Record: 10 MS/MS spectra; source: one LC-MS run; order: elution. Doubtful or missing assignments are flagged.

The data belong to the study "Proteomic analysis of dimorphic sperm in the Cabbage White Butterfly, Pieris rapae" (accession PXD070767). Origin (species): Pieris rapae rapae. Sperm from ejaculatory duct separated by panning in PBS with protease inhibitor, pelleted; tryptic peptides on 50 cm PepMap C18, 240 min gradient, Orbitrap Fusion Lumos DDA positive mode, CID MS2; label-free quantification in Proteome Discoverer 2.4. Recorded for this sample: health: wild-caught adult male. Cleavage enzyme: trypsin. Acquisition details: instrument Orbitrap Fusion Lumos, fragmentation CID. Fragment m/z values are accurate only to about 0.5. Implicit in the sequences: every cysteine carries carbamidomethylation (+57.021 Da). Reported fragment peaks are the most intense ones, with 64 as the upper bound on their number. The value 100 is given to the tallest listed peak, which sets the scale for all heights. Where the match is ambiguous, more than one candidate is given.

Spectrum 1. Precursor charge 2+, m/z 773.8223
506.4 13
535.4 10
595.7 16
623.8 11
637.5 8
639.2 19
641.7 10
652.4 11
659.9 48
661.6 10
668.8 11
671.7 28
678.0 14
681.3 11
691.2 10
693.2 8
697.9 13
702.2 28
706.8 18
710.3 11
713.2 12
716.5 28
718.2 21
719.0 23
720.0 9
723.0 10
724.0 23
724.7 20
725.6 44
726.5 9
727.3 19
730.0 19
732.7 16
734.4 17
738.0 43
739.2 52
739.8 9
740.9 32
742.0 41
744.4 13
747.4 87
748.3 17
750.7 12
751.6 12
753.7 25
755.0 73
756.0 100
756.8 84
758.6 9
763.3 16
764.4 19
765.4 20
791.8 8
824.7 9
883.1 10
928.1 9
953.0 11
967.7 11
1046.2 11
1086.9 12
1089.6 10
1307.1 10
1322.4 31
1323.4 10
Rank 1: SHGGPVESDEDFDR [good]
Elemental formula: C63H91N19O27
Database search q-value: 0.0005
Order not shown by the fragments: S1-H2, G3-V6, E7-D9, E10-R14
Fragment assignments:
506.4 13 n/a
535.4 10 b6
595.7 16 n/a
623.8 11 n/a
637.5 8 n/a
639.2 19 n/a
641.7 10 n/a
652.4 11 n/a
659.9 48 n/a
661.6 10 n/a
668.8 11 n/a
671.7 28 n/a
678.0 14 n/a
681.3 11 y5
691.2 10 n/a
693.2 8 n/a
697.9 13 n/a
702.2 28 n/a
706.8 18 n/a
710.3 11 n/a
713.2 12 n/a
716.5 28 n/a
718.2 21 n/a
719.0 23 n/a
720.0 9 n/a
723.0 10 n/a
724.0 23 n/a
724.7 20 n/a
725.6 44 n/a
726.5 9 n/a
727.3 19 n/a
730.0 19 n/a
732.7 16 n/a
734.4 17 n/a
738.0 43 n/a
739.2 52 n/a
739.8 9 n/a
740.9 32 n/a
742.0 41 n/a
744.4 13 n/a
747.4 87 n/a
748.3 17 n/a
750.7 12 n/a
751.6 12 n/a
753.7 25 n/a
755.0 73 n/a
756.0 100 n/a
756.8 84 n/a
758.6 9 n/a
763.3 16 n/a
764.4 19 n/a
765.4 20 n/a
791.8 8 n/a
824.7 9 n/a
883.1 10 n/a
928.1 9 n/a
953.0 11 n/a
967.7 11 n/a
1046.2 11 n/a
1086.9 12 n/a
1089.6 10 n/a
1307.1 10 n/a
1322.4 31 y12
1323.4 10 y12 M+1

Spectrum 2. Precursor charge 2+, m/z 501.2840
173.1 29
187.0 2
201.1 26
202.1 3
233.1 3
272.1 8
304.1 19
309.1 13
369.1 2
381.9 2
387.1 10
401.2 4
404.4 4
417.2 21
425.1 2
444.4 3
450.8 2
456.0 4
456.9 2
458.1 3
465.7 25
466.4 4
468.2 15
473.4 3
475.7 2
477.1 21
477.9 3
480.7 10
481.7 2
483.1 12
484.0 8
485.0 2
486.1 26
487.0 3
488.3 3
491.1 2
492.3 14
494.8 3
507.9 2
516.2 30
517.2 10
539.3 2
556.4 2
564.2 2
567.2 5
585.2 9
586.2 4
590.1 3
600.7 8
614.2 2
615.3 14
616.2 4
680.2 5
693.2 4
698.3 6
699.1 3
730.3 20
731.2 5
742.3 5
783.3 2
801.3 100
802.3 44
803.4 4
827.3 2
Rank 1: SIADVVLER [firm]
Elemental formula: C43H76N12O15
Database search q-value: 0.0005
Order not shown by the fragments: S1-I2
Fragment assignments:
173.1 29 a2
187.0 2 n/a
201.1 26 b2
202.1 3 n/a
233.1 3 n/a
272.1 8 b3
304.1 19 y2
309.1 13 n/a
369.1 2 b4-H2O
381.9 2 n/a
387.1 10 b4
401.2 4 y7^2
404.4 4 n/a
417.2 21 y3
425.1 2 n/a
444.4 3 n/a
450.8 2 n/a
456.0 4 n/a
456.9 2 n/a
458.1 3 n/a
465.7 25 n/a
466.4 4 n/a
468.2 15 b5-H2O
473.4 3 n/a
475.7 2 n/a
477.1 21 n/a
477.9 3 n/a
480.7 10 n/a
481.7 2 n/a
483.1 12 n/a
484.0 8 n/a
485.0 2 n/a
486.1 26 b5
487.0 3 b5 M+1
488.3 3 n/a
491.1 2 n/a
492.3 14 precursor-H2O^2
494.8 3 n/a
507.9 2 n/a
516.2 30 y4
517.2 10 y4 M+1
539.3 2 n/a
556.4 2 n/a
564.2 2 n/a
567.2 5 b6-H2O
585.2 9 b6
586.2 4 b6 M+1
590.1 3 n/a
600.7 8 n/a
614.2 2 n/a
615.3 14 y5
616.2 4 y5 M+1
680.2 5 n/a
693.2 4 n/a
698.3 6 b7
699.1 3 b7 M+1
730.3 20 y6
731.2 5 y6 M+1
742.3 5 n/a
783.3 2 y7-H2O
801.3 100 y7
802.3 44 y7 M+1
803.4 4 n/a
827.3 2 b8

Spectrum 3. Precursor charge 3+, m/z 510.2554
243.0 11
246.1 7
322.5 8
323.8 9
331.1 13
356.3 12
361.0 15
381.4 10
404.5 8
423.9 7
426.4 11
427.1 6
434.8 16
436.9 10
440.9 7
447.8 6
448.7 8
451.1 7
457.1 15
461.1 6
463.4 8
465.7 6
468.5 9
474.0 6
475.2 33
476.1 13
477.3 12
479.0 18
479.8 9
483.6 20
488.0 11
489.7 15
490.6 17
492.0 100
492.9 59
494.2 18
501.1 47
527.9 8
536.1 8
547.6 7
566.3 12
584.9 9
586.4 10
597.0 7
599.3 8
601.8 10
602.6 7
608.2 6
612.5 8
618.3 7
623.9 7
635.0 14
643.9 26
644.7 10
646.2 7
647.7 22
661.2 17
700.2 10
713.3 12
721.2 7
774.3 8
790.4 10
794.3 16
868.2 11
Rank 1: LEFHVLEWNDAR [firm]
Elemental formula: C70H101N19O20
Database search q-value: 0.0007
Order not shown by the fragments: L1-E2, F3-L6, A11-R12
Fragment assignments:
243.0 11 b2
246.1 7 y2
322.5 8 n/a
323.8 9 n/a
331.1 13 n/a
356.3 12 n/a
361.0 15 y3
381.4 10 n/a
404.5 8 n/a
423.9 7 n/a
426.4 11 n/a
427.1 6 n/a
434.8 16 b7^2
436.9 10 n/a
440.9 7 n/a
447.8 6 n/a
448.7 8 n/a
451.1 7 n/a
457.1 15 n/a
461.1 6 n/a
463.4 8 n/a
465.7 6 n/a
468.5 9 n/a
474.0 6 n/a
475.2 33 y4
476.1 13 y4 M+1
477.3 12 n/a
479.0 18 n/a
479.8 9 n/a
483.6 20 n/a
488.0 11 n/a
489.7 15 n/a
490.6 17 n/a
492.0 100 n/a
492.9 59 n/a
494.2 18 n/a
501.1 47 n/a
527.9 8 b8^2
536.1 8 n/a
547.6 7 n/a
566.3 12 n/a
584.9 9 b9^2
586.4 10 n/a
597.0 7 n/a
599.3 8 n/a
601.8 10 n/a
602.6 7 n/a
608.2 6 b5-H2O
612.5 8 n/a
618.3 7 n/a
623.9 7 n/a
635.0 14 n/a
643.9 26 y10^2
644.7 10 n/a
646.2 7 n/a
647.7 22 n/a
661.2 17 y5
700.2 10 n/a
713.3 12 n/a
721.2 7 n/a
774.3 8 n/a
790.4 10 y6
794.3 16 n/a
868.2 11 b7

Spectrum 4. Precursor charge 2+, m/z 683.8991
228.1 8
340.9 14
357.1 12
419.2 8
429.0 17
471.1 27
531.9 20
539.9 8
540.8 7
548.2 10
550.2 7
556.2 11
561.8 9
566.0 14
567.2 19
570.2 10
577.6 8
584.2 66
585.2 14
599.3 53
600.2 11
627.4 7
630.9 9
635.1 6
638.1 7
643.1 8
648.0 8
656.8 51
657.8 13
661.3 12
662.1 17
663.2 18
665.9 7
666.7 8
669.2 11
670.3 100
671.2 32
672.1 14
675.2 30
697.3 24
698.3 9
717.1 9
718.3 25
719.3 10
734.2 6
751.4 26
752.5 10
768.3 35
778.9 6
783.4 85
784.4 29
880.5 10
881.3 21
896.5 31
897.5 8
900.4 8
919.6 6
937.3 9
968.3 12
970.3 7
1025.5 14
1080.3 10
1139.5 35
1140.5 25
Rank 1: NINEIIAPELLK [firm]
Elemental formula: C62H107N15O19
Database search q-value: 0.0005
Order not shown by the fragments: N1-I2, P8-K12
Fragment assignments:
228.1 8 b2
340.9 14 n/a
357.1 12 n/a
419.2 8 n/a
429.0 17 n/a
471.1 27 b4
531.9 20 n/a
539.9 8 n/a
540.8 7 n/a
548.2 10 n/a
550.2 7 n/a
556.2 11 a5
561.8 9 n/a
566.0 14 n/a
567.2 19 b5-NH3
570.2 10 y10^2
577.6 8 n/a
584.2 66 b5
585.2 14 b5 M+1
599.3 53 y5
600.2 11 y5 M+1
627.4 7 n/a
630.9 9 n/a
635.1 6 n/a
638.1 7 n/a
643.1 8 n/a
648.0 8 n/a
656.8 51 n/a
657.8 13 n/a
661.3 12 n/a
662.1 17 n/a
663.2 18 n/a
665.9 7 n/a
666.7 8 n/a
669.2 11 n/a
670.3 100 y6
671.2 32 y6 M+1
672.1 14 n/a
675.2 30 precursor-H2O^2
697.3 24 b6
698.3 9 b6 M+1
717.1 9 n/a
718.3 25 n/a
719.3 10 n/a
734.2 6 n/a
751.4 26 n/a
752.5 10 n/a
768.3 35 b7
778.9 6 n/a
783.4 85 y7
784.4 29 y7 M+1
880.5 10 n/a
881.3 21 n/a
896.5 31 y8
897.5 8 y8 M+1
900.4 8 n/a
919.6 6 n/a
937.3 9 n/a
968.3 12 n/a
970.3 7 n/a
1025.5 14 y9
1080.3 10 n/a
1139.5 35 y10
1140.5 25 y10 M+1

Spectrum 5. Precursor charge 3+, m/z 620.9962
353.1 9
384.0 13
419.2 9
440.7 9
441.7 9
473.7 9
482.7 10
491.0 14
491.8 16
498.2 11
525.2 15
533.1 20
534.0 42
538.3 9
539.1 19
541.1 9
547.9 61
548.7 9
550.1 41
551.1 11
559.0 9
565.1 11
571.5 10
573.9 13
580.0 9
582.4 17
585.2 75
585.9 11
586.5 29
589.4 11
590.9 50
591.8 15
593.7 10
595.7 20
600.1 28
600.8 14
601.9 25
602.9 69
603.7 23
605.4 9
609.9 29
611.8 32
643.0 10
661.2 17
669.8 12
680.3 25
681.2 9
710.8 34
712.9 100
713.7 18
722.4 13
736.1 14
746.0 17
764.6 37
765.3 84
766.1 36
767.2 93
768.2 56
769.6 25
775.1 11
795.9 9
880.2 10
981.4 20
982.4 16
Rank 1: VSVIHVTNMISFNFPR [good]
Elemental formula: C85H133N23O22S
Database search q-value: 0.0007
Order not shown by the fragments: V1-M9, F14-R16
Fragment assignments:
353.1 9 n/a
384.0 13 n/a
419.2 9 y3
440.7 9 n/a
441.7 9 n/a
473.7 9 n/a
482.7 10 n/a
491.0 14 n/a
491.8 16 n/a
498.2 11 n/a
525.2 15 n/a
533.1 20 y4
534.0 42 n/a
538.3 9 n/a
539.1 19 n/a
541.1 9 n/a
547.9 61 b10^2
548.7 9 n/a
550.1 41 n/a
551.1 11 n/a
559.0 9 n/a
565.1 11 n/a
571.5 10 n/a
573.9 13 n/a
580.0 9 n/a
582.4 17 n/a
585.2 75 n/a
585.9 11 n/a
586.5 29 n/a
589.4 11 n/a
590.9 50 n/a
591.8 15 n/a
593.7 10 n/a
595.7 20 n/a
600.1 28 n/a
600.8 14 n/a
601.9 25 n/a
602.9 69 n/a
603.7 23 n/a
605.4 9 n/a
609.9 29 n/a
611.8 32 n/a
643.0 10 n/a
661.2 17 n/a
669.8 12 n/a
680.3 25 y5
681.2 9 y5 M+1
710.8 34 n/a
712.9 100 b13-H2O^2
713.7 18 n/a
722.4 13 n/a
736.1 14 n/a
746.0 17 n/a
764.6 37 n/a
765.3 84 n/a
766.1 36 n/a
767.2 93 y6
768.2 56 y6 M+1
769.6 25 n/a
775.1 11 n/a
795.9 9 n/a
880.2 10 y7
981.4 20 b9
982.4 16 n/a

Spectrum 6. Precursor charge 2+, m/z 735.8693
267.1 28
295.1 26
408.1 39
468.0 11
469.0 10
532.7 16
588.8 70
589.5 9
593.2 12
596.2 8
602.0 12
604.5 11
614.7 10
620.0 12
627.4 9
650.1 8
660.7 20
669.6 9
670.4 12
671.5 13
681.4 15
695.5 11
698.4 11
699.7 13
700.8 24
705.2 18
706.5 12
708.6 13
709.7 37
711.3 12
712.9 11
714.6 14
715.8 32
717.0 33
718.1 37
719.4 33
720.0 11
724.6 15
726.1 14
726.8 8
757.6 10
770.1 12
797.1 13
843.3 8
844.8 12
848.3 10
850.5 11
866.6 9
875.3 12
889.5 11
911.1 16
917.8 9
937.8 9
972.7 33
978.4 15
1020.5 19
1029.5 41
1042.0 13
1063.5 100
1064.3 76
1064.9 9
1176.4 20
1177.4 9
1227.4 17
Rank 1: MYLPDVDFFVPK [firm]
Elemental formula: C72H103N13O18S
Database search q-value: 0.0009
Order not shown by the fragments: P4-D5, V6-V10, P11-K12
Fragment assignments:
267.1 28 a2
295.1 26 b2
408.1 39 b3
468.0 11 n/a
469.0 10 n/a
532.7 16 n/a
588.8 70 y10^2
589.5 9 n/a
593.2 12 n/a
596.2 8 n/a
602.0 12 b5-H2O
604.5 11 n/a
614.7 10 n/a
620.0 12 b5
627.4 9 n/a
650.1 8 n/a
660.7 20 n/a
669.6 9 n/a
670.4 12 y11^2
671.5 13 n/a
681.4 15 n/a
695.5 11 n/a
698.4 11 n/a
699.7 13 n/a
700.8 24 n/a
705.2 18 n/a
706.5 12 n/a
708.6 13 n/a
709.7 37 n/a
711.3 12 n/a
712.9 11 n/a
714.6 14 n/a
715.8 32 n/a
717.0 33 n/a
718.1 37 n/a
719.4 33 n/a
720.0 11 n/a
724.6 15 n/a
726.1 14 n/a
726.8 8 precursor-H2O^2
757.6 10 n/a
770.1 12 n/a
797.1 13 n/a
843.3 8 n/a
844.8 12 n/a
848.3 10 n/a
850.5 11 n/a
866.6 9 n/a
875.3 12 n/a
889.5 11 n/a
911.1 16 n/a
917.8 9 n/a
937.8 9 n/a
972.7 33 n/a
978.4 15 n/a
1020.5 19 n/a
1029.5 41 n/a
1042.0 13 n/a
1063.5 100 y9
1064.3 76 n/a
1064.9 9 n/a
1176.4 20 y10
1177.4 9 y10 M+1
1227.4 17 b10

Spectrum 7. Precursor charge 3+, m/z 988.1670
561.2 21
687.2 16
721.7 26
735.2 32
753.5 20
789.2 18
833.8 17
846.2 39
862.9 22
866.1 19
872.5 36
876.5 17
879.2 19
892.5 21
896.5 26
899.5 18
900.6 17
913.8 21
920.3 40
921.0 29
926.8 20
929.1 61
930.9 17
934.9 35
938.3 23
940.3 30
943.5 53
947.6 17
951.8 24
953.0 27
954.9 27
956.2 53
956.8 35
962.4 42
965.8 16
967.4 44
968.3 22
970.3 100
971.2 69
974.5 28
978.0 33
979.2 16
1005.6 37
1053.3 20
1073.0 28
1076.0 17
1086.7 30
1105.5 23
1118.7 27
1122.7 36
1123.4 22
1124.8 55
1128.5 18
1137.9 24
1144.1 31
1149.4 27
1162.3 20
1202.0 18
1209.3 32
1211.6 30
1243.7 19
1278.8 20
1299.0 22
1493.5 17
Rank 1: FIDGLDEYVADVRPPGPLAASAFLSGER [firm]
Elemental formula: C134H204N34O42
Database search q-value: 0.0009
Order not shown by the fragments: F1-L5, D6-Y8, V12-R13, P15-L18, A19-A22, L24-R28
Fragment assignments:
561.2 21 y5
687.2 16 y14^2
721.7 26 n/a
735.2 32 y15^2
753.5 20 n/a
789.2 18 n/a
833.8 17 n/a
846.2 39 n/a
862.9 22 y17^2
866.1 19 n/a
872.5 36 n/a
876.5 17 n/a
879.2 19 n/a
892.5 21 n/a
896.5 26 n/a
899.5 18 n/a
900.6 17 n/a
913.8 21 n/a
920.3 40 y18^2
921.0 29 n/a
926.8 20 n/a
929.1 61 n/a
930.9 17 n/a
934.9 35 n/a
938.3 23 n/a
940.3 30 n/a
943.5 53 n/a
947.6 17 n/a
951.8 24 n/a
953.0 27 n/a
954.9 27 n/a
956.2 53 y19^2
956.8 35 n/a
962.4 42 n/a
965.8 16 n/a
967.4 44 n/a
968.3 22 n/a
970.3 100 n/a
971.2 69 n/a
974.5 28 n/a
978.0 33 b18^2
979.2 16 n/a
1005.6 37 y20^2
1053.3 20 n/a
1073.0 28 n/a
1076.0 17 n/a
1086.7 30 n/a
1105.5 23 b10-H2O
1118.7 27 n/a
1122.7 36 n/a
1123.4 22 n/a
1124.8 55 n/a
1128.5 18 b22^2
1137.9 24 n/a
1144.1 31 n/a
1149.4 27 n/a
1162.3 20 n/a
1202.0 18 b23^2
1209.3 32 y23^2
1211.6 30 n/a
1243.7 19 n/a
1278.8 20 n/a
1299.0 22 n/a
1493.5 17 b13

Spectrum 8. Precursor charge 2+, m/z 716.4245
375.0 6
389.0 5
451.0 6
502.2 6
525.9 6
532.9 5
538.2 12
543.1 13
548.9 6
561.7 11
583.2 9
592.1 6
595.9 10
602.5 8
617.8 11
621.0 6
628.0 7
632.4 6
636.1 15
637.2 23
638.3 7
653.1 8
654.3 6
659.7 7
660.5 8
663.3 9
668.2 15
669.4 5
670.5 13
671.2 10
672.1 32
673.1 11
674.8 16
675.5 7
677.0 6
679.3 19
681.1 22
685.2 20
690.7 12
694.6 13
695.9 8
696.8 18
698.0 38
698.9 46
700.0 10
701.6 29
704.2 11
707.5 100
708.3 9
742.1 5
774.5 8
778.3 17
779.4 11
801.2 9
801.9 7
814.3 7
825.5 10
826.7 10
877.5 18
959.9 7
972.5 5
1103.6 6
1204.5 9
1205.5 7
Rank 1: QVTILVFEILEK [firm]
Elemental formula: C68H114N14O19
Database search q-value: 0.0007
Order not shown by the fragments: Q1-V2, F7-E8, I9-K12
Fragment assignments:
375.0 6 n/a
389.0 5 n/a
451.0 6 n/a
502.2 6 y4
525.9 6 n/a
532.9 5 n/a
538.2 12 b5-NH3
543.1 13 n/a
548.9 6 n/a
561.7 11 n/a
583.2 9 n/a
592.1 6 n/a
595.9 10 n/a
602.5 8 n/a
617.8 11 n/a
621.0 6 n/a
628.0 7 n/a
632.4 6 n/a
636.1 15 n/a
637.2 23 n/a
638.3 7 n/a
653.1 8 n/a
654.3 6 n/a
659.7 7 n/a
660.5 8 n/a
663.3 9 n/a
668.2 15 n/a
669.4 5 n/a
670.5 13 n/a
671.2 10 n/a
672.1 32 n/a
673.1 11 n/a
674.8 16 n/a
675.5 7 n/a
677.0 6 n/a
679.3 19 n/a
681.1 22 n/a
685.2 20 n/a
690.7 12 n/a
694.6 13 n/a
695.9 8 n/a
696.8 18 n/a
698.0 38 n/a
698.9 46 n/a
700.0 10 n/a
701.6 29 n/a
704.2 11 n/a
707.5 100 precursor-H2O^2
708.3 9 n/a
742.1 5 n/a
774.5 8 n/a
778.3 17 y6
779.4 11 y6 M+1
801.2 9 n/a
801.9 7 n/a
814.3 7 n/a
825.5 10 n/a
826.7 10 n/a
877.5 18 y7
959.9 7 n/a
972.5 5 y8-H2O
1103.6 6 y9
1204.5 9 y10
1205.5 7 y10 M+1

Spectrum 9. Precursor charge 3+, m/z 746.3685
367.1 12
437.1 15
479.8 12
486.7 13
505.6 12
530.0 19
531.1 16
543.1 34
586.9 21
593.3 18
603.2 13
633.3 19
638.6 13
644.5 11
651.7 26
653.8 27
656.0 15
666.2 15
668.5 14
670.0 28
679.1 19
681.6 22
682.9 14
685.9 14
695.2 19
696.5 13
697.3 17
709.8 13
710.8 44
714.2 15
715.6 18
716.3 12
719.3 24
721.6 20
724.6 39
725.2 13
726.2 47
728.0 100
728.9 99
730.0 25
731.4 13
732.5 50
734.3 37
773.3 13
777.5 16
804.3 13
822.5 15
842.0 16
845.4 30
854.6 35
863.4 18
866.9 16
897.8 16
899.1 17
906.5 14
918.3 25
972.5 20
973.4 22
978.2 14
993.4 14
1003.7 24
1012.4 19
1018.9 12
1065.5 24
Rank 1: QDSASVITAVISSDIGYYYGK [tentative]; alternatively QDSASVITAVISSDLGYYYGK [tentative]
Fragment assignments for the leading candidate:
367.1 12 y3
437.1 15 n/a
479.8 12 n/a
486.7 13 b10^2
505.6 12 n/a
530.0 19 n/a
531.1 16 n/a
543.1 34 b11^2
586.9 21 b12^2
593.3 18 n/a
603.2 13 n/a
633.3 19 y11^2
638.6 13 n/a
644.5 11 n/a
651.7 26 n/a
653.8 27 n/a
656.0 15 n/a
666.2 15 n/a
668.5 14 n/a
670.0 28 n/a
679.1 19 n/a
681.6 22 n/a
682.9 14 y12^2
685.9 14 n/a
695.2 19 n/a
696.5 13 n/a
697.3 17 n/a
709.8 13 n/a
710.8 44 n/a
714.2 15 n/a
715.6 18 n/a
716.3 12 n/a
719.3 24 n/a
721.6 20 n/a
724.6 39 n/a
725.2 13 n/a
726.2 47 n/a
728.0 100 n/a
728.9 99 n/a
730.0 25 n/a
731.4 13 n/a
732.5 50 n/a
734.3 37 n/a
773.3 13 n/a
777.5 16 n/a
804.3 13 n/a
822.5 15 n/a
842.0 16 n/a
845.4 30 n/a
854.6 35 b17^2
863.4 18 y7
866.9 16 n/a
897.8 16 n/a
899.1 17 n/a
906.5 14 n/a
918.3 25 n/a
972.5 20 b10
973.4 22 n/a
978.2 14 y8
993.4 14 n/a
1003.7 24 n/a
1012.4 19 n/a
1018.9 12 n/a
1065.5 24 y9

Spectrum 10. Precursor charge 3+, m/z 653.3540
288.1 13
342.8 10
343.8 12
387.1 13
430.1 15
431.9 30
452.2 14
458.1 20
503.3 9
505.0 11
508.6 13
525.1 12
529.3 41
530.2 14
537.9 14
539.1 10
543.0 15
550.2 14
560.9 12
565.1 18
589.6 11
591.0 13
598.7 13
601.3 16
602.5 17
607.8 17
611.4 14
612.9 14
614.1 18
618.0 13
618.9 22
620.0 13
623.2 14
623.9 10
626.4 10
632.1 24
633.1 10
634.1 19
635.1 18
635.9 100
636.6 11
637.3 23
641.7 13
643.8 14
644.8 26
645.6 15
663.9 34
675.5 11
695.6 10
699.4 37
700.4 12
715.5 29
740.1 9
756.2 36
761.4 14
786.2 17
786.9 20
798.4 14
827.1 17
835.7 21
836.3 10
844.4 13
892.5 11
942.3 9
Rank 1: EACSLAPVGGIFNLAAVLR [firm]
Elemental formula: C87H144N24O25S
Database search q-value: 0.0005
Order not shown by the fragments: E1-L5, P7-G10, I11-F12, N13-L14
Fragment assignments:
288.1 13 y2
342.8 10 n/a
343.8 12 n/a
387.1 13 y3
430.1 15 n/a
431.9 30 n/a
452.2 14 n/a
458.1 20 y4
503.3 9 n/a
505.0 11 n/a
508.6 13 y9^2
525.1 12 n/a
529.3 41 y5
530.2 14 y5 M+1
537.9 14 n/a
539.1 10 n/a
543.0 15 n/a
550.2 14 n/a
560.9 12 b5
565.1 18 n/a
589.6 11 n/a
591.0 13 n/a
598.7 13 n/a
601.3 16 n/a
602.5 17 n/a
607.8 17 n/a
611.4 14 n/a
612.9 14 n/a
614.1 18 b6-H2O
618.0 13 n/a
618.9 22 n/a
620.0 13 n/a
623.2 14 n/a
623.9 10 n/a
626.4 10 n/a
632.1 24 b6
633.1 10 b6 M+1
634.1 19 n/a
635.1 18 n/a
635.9 100 n/a
636.6 11 n/a
637.3 23 n/a
641.7 13 n/a
643.8 14 n/a
644.8 26 n/a
645.6 15 n/a
663.9 34 y13^2
675.5 11 n/a
695.6 10 n/a
699.4 37 y14^2
700.4 12 n/a
715.5 29 n/a
740.1 9 n/a
756.2 36 y7
761.4 14 n/a
786.2 17 n/a
786.9 20 n/a
798.4 14 n/a
827.1 17 n/a
835.7 21 n/a
836.3 10 n/a
844.4 13 n/a
892.5 11 b18^2
942.3 9 b10